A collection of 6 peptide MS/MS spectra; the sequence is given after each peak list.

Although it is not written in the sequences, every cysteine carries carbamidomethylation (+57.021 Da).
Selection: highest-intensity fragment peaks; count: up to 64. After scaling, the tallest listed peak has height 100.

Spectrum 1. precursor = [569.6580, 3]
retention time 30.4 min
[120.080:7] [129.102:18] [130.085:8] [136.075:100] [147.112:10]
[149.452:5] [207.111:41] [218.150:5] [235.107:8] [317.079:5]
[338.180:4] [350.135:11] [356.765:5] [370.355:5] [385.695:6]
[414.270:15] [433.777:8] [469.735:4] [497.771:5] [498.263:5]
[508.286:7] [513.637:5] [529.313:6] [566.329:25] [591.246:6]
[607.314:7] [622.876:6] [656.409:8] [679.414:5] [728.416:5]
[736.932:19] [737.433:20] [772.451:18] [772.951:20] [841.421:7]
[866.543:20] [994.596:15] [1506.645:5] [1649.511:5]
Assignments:
147.112  y1
218.150  y2
414.270  y4
656.409  y6
866.543  y8
433.777  y8(2+)
994.596  y10
566.329  y11(2+)
622.876  y12(2+)
679.414  y13(2+)
736.932  y14(2+)
772.451  y15(2+)
235.107  b2
350.135  b3
385.695  b7(2+)
841.421  b8
469.735  b9(2+)
129.102  y1-H2O
130.085  y1-NH3
728.416  y14-NH3(2+)
207.111  a2
136.075  immonium Y
737.433  y14(2+) isotope
772.951  y15(2+) isotope
Call: YADLIHGAPINKPVAK
How sure: 0.99
Mods: none
Calculated mass: 1705.9515 Da
Intensity explained: 83%
From protein: Structural maintenance of chromosomes protein 1 (him-1, O01789)
Taxon: Caenorhabditis elegans
Neutral mass: 1705.952 Da

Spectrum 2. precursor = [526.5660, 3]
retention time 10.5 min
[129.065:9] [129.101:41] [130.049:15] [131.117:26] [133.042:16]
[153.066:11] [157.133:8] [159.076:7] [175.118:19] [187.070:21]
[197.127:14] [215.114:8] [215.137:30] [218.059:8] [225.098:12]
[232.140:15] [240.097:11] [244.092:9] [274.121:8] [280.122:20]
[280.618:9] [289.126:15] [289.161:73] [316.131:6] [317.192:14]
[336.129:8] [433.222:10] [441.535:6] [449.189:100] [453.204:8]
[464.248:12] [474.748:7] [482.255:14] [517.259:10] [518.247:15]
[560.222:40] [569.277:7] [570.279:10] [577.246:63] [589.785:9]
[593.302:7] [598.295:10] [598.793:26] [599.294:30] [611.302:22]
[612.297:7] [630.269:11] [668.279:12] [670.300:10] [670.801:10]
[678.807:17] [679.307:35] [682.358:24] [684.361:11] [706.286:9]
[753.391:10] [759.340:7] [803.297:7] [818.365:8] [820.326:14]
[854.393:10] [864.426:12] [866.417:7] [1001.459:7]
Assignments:
175.118  y1
232.140  y2
289.161  y3
449.189  y4
225.098  y4(2+)
577.246  y5
289.126  y5(2+)
706.286  y6
820.326  y8
668.279  y12(2+)
215.114  y2-NH3
560.222  y5-NH3
280.618  y5-NH3(2+)
803.297  y8-NH3
482.255  b4-H2O
611.302  b5-H2O
854.393  b8-H2O
215.137  a2
159.076  internal-EG-CO
187.070  internal-EG
218.059  internal-CG
244.092  internal-EGG
133.042  immonium C(cam)
Call: ELKEEEGGEQCGGR
How sure: 0.99
Mods: only the fixed ones
Calculated mass: 1576.6787 Da
Intensity explained: 50%
From protein: SWI/SNF-related matrix-associated actin-dependent regulator of chromatin subfamily A containing DEAD/H box 1 homolog (smrd-1, G5EDG2)
Taxon: Caenorhabditis elegans
Neutral mass: 1576.676 Da

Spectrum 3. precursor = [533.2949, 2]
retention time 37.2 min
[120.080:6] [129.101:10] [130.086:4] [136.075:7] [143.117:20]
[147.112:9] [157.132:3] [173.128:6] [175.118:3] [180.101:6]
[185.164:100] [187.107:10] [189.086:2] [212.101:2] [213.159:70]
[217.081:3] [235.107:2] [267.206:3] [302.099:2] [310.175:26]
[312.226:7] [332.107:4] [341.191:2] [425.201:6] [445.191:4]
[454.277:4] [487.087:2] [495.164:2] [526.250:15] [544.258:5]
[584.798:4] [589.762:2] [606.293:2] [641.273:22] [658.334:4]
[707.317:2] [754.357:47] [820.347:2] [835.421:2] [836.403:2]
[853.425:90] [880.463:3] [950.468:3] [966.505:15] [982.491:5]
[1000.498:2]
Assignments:
147.112  y1
310.175  y2
425.201  y3
526.250  y4
641.273  y5
754.357  y6
853.425  y7
966.505  y8
213.159  b2
312.226  b3
129.101  y1-H2O
130.086  y1-NH3
835.421  y7-H2O
836.403  y7-NH3
185.164  a2
189.086  internal-DT-CO
217.081  internal-DT
332.107  internal-DTD
445.191  internal-LDTD
136.075  immonium Y
Call: VLVLDTDYK
How sure: 0.99
Mods: none
Calculated mass: 1064.5754 Da
Intensity explained: 81%
From protein: Beta-lactoglobulin (LGB, P02754)
Taxon: Bos taurus
Neutral mass: 1064.575 Da

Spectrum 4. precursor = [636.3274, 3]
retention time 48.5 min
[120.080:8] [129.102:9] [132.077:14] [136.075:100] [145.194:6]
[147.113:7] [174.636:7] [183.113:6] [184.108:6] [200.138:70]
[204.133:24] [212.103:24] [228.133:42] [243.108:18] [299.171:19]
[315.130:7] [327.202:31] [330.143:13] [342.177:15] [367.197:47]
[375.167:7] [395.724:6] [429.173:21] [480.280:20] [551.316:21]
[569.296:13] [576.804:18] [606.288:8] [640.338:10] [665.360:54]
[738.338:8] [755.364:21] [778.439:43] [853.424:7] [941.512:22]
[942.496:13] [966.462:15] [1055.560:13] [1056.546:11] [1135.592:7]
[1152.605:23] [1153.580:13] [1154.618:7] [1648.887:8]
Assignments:
147.113  y1
204.133  y2
367.197  y3
480.280  y4
551.316  y5
665.360  y6
778.439  y7
941.512  y8
1055.560  y9
1152.605  y10
576.804  y10(2+)
228.133  b2
327.202  b3
569.296  b5
640.338  b6
755.364  b7
966.462  b9
129.102  y1-H2O
738.338  b7-NH3
200.138  a2
184.108  internal-PN-CO
212.103  internal-PN
243.108  internal-NQ
299.171  internal-LNA
315.130  internal-QAD
342.177  internal-VNQ
375.167  internal-PNY
429.173  internal-NQAD
136.075  immonium Y
Call: NLVNQADPNYLNALYGK
How sure: 0.99
Mods: none
Calculated mass: 1905.9585 Da
Intensity explained: 85%
From protein: Eukaryotic translation initiation factor 3 subunit E (eif-3.E, O61820)
Taxon: Caenorhabditis elegans
Neutral mass: 1905.960 Da

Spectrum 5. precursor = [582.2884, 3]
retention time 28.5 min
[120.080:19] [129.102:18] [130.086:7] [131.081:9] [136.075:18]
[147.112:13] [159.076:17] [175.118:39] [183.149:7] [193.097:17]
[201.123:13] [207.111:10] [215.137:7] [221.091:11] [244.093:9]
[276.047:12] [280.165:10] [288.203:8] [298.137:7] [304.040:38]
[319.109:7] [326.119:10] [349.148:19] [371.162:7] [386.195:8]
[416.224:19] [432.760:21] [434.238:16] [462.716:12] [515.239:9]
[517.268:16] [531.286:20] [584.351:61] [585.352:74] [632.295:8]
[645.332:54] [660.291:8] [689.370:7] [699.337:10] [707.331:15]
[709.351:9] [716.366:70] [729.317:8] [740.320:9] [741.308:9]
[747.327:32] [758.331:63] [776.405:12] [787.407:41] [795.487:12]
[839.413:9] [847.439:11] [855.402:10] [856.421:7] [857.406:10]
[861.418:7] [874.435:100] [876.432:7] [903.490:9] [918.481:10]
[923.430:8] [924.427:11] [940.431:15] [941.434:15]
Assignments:
175.118  y1
288.203  y2
531.286  y4
645.332  y5
716.366  y6
787.407  y7
874.435  y8
515.239  b5
758.331  b7
699.337  y6-NH3
856.421  y8-H2O
857.406  y8-NH3
740.320  b7-H2O
741.308  b7-NH3
940.431  b9-H2O
131.081  internal-SA-CO
159.076  internal-SA
201.123  internal-IS
244.093  internal-QD
941.434  b9-H2O isotope
Call: IGNTEQDISAANDQLR
How sure: 0.99
Mods: none
Calculated mass: 1743.8388 Da
Intensity explained: 45%
From protein: Structural maintenance of chromosomes protein 3 (smc-3, B2FDA8)
Taxon: Caenorhabditis elegans
Neutral mass: 1743.843 Da

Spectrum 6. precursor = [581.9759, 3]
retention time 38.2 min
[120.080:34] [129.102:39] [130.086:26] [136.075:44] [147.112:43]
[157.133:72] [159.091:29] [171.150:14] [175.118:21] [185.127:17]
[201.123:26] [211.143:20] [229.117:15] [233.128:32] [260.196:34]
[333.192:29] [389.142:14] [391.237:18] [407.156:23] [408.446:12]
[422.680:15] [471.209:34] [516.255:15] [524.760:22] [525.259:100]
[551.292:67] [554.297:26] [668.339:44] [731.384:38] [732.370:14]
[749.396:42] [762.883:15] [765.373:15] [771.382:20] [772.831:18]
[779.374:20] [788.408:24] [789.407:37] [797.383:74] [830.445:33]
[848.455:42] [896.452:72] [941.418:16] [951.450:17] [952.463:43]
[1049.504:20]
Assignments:
147.112  y1
260.196  y2
391.237  y3
554.297  y4
668.339  y5
797.383  y6
896.452  y7
185.127  b2
551.292  b5
749.396  b7
848.455  b8
129.102  y1-H2O
130.086  y1-NH3
779.374  y6-H2O
771.382  y13-H2O(2+)
731.384  b7-H2O
732.370  b7-NH3
830.445  b8-H2O
157.133  a2
201.123  internal-TV
229.117  internal-VE
389.142  internal-ENY-H2O
407.156  internal-ENY
136.075  immonium Y
Call: AIQHTPTVVENYMLK
How sure: 0.99
Mods: none
Calculated mass: 1742.9025 Da
Intensity explained: 60%
From protein: N-alpha-acetyltransferase 16, NatA auxiliary subunit (hpo-29, Q8WTL6)
Taxon: Caenorhabditis elegans
Neutral mass: 1742.906 Da

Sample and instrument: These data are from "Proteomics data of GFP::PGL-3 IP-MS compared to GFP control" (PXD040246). Taxonomy: Caenorhabditis elegans. Sample details: material: embryos; treatment: heat stress (26 °C); extract: GFP-Trap immunoprecipitation. For digestion, trypsin was used. Instrument and fragmentation method: Orbitrap Exploris 480, HCD.